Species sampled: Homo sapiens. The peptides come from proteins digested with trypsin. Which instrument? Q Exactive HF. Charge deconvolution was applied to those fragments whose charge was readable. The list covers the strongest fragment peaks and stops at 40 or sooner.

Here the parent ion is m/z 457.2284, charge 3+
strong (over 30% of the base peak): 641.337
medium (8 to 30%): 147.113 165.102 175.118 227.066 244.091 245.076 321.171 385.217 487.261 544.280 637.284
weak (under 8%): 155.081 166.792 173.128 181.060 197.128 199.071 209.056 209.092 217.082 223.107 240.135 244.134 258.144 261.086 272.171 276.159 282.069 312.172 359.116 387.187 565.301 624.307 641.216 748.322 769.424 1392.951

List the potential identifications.
DQDELKPGPTNR
Chance of being right: 99%

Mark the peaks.
155.081 is internal-PG | 175.118 is y1 | 217.082 is internal-DE-CO | 227.066 is b2-NH3 | 244.091 is b2 | 244.134 is y4(2+) | 245.076 is internal-DE | 321.171 is y6(2+) | 359.116 is b3 | 385.217 is y7(2+) | 487.261 is y4 | 544.280 is y5 | 624.307 is y6-NH3 | 641.337 is y6 | 769.424 is y7

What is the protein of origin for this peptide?
Scaffold attachment factor B2 (SAFB2, Q14151), residues 546 to 557.